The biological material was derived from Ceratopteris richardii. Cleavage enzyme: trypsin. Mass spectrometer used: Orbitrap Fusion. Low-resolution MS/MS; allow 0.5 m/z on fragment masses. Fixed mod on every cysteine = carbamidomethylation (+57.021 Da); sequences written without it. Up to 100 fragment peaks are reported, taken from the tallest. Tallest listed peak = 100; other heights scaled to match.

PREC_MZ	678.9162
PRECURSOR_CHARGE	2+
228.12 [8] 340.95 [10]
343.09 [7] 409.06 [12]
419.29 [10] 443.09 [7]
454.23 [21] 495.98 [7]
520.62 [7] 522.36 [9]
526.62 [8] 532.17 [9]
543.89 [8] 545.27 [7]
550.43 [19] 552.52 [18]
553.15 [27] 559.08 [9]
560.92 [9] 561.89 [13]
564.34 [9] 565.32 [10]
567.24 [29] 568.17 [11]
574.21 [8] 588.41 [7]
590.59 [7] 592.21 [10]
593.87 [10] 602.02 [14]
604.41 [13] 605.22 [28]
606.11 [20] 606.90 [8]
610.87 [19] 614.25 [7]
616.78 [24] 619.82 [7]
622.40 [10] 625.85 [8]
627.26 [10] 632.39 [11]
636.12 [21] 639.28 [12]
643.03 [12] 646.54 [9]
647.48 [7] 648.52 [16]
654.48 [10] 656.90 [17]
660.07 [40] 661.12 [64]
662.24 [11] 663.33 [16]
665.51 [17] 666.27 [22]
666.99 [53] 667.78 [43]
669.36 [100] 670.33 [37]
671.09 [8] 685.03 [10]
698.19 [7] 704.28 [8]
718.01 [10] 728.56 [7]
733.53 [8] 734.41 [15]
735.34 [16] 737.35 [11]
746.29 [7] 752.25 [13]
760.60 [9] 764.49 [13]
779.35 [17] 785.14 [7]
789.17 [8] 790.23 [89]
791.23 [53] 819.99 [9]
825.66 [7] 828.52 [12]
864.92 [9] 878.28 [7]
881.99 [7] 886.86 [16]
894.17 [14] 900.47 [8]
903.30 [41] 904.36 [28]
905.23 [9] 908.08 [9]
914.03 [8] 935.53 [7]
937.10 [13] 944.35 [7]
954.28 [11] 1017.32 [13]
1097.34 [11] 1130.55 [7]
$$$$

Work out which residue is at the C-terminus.
K = lysine.

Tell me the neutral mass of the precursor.
Subtract 1.00728 from the m/z and multiply the result by 2: 1355.818 Da.

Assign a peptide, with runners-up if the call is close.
{"LNLLIGQPFTLK": "99%"}

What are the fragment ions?
b2 at 228.12, b3 at 340.95, y3-H2O at 343.09, b4 at 454.23, y10^2 at 565.32, b5 at 567.24, b5 isotope at 568.17, y5 at 605.22, y11^2 at 622.40, b7-H2O at 734.41, b7-NH3 at 735.34, b7 at 752.25, y7 at 790.23, y7 isotope at 791.23, y8 at 903.30, y8 isotope at 904.36, b10 at 1097.34

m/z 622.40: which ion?
mz=622.40; ion=y11^2; description=the last 11 residues (NLLIGQPFTLK), charge 2+

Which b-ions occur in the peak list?
b2, b3, b4, b5, b7 and b10.